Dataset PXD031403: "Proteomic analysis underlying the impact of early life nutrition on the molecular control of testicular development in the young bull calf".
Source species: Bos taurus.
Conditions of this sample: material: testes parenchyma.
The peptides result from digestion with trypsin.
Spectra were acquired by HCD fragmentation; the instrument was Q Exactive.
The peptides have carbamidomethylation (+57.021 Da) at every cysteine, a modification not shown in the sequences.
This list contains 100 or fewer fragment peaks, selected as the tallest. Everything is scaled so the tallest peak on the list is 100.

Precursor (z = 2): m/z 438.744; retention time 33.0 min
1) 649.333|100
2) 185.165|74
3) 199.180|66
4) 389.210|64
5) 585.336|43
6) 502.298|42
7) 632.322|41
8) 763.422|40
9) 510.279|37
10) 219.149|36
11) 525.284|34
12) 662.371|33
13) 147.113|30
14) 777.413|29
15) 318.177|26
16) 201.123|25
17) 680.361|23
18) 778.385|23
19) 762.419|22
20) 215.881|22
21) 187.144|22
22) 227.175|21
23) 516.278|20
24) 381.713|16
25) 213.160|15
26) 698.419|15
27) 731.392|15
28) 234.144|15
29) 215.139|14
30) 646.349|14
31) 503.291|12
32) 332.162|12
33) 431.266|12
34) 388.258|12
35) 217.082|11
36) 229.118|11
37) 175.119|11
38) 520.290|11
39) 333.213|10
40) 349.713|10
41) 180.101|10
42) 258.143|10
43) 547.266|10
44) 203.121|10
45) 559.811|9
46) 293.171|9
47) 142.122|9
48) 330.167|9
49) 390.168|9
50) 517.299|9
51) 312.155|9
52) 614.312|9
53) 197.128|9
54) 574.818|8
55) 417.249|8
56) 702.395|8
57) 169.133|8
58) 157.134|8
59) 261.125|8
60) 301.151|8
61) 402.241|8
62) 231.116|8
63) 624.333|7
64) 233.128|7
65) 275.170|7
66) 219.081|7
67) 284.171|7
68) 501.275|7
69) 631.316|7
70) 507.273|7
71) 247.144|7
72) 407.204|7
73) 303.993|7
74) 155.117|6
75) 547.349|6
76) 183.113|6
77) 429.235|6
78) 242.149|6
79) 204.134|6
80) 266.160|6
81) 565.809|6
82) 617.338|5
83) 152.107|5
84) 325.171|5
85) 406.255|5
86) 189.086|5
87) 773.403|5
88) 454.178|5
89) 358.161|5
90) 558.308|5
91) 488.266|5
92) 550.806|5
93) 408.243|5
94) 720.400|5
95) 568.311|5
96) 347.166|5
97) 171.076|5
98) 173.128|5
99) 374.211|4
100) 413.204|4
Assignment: VPYELQK 90%
Modifications: none
Theoretical neutral mass: 875.4753 Da
Backbone bonds with an ion: 6 of 6
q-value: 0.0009
Protein match: N-myc-interactor (NMI, Q3ZCL3)
Protein positions: 97-103
Species: Bos taurus
Measured neutral mass: 875.473 Da
Interpreted peaks: 147.11 (y1), 169.13 (a2), 197.13 (b2), 258.14 (y2-NH3), 275.17 (y2), 388.26 (y3), 389.21 (y6^2+), 517.30 (y4), 680.36 (y5), 777.41 (y6)
Likely interfering peptide: ILM[Oxidation]AINGK [z=2] - 204.13 (y2), 227.18 (b2), 318.18 (y3), 374.21 (b3), 502.30 (y5), 649.33 (y6), 762.42 (y7)